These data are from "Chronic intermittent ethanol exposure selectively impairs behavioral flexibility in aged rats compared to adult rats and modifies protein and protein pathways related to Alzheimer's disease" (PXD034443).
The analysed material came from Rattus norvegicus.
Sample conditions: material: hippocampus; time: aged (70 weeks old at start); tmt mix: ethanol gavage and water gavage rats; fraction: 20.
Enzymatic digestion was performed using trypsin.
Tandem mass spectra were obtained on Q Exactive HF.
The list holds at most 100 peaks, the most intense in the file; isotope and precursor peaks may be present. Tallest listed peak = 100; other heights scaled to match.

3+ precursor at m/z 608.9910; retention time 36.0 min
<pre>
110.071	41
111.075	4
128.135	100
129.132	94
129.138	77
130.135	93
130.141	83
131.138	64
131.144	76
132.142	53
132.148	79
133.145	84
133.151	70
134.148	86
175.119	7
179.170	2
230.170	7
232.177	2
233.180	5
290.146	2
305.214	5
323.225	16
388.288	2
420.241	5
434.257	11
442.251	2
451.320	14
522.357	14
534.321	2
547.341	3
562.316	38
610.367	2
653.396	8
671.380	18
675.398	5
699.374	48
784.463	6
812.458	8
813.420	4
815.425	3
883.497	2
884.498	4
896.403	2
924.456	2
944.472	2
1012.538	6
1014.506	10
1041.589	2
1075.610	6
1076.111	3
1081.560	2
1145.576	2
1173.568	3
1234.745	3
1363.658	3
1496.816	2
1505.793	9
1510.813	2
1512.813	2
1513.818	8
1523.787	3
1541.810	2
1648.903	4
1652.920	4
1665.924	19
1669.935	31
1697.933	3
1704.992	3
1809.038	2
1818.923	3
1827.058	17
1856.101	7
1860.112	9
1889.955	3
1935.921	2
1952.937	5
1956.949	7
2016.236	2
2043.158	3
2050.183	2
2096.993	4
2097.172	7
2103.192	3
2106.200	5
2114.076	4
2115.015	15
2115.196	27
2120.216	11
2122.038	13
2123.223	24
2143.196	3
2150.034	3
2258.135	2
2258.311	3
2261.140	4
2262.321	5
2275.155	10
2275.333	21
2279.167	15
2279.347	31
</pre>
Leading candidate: (tmtpro)-EQHIAEC(cam)MAK(tmtpro) 99%
Modifications: a TMTpro tag on the N-terminus, carbamidomethylation on C7 and a TMTpro tag on K10
Chemical formula: C65[13C]14H131N17[15N]4O23S2
Error: -0.4 ppm
Share of listed intensity explained: 72%
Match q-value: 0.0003
From protein: Large ribosomal subunit protein mL64 (Gadd45gip1, Q5XJW2)
Location: 118-127
Protein's organism: Rattus norvegicus
Neutral mass: 1823.951 Da
Peak assignments: 128.135 (tag reporter) | 129.132 (tag reporter) | 130.135 (tag reporter) | 134.148 (tag reporter) | 133.145 (tag reporter) | 130.141 (tag reporter) | 132.148 (tag reporter) | 129.138 (tag reporter) | 131.144 (tag reporter) | 133.151 (tag reporter) | 131.138 (tag reporter) | 132.142 (tag reporter) | 699.374 (b3) | 110.071 (immonium H) | 562.316 (b2) | 671.380 (a3) | 522.357 (y2) | 451.320 (y1) | 434.257 (b1) | 653.396 (y3) | 812.458 (b4) | 1012.538 (b6) | 784.463 (a4) | 305.214 (whole tag) | 111.075 (immonium H iso1) | 813.420 (y4) | 442.251 (b5^2) | 534.321 (a2) | 924.456 (y5-18) | 883.497 (b5)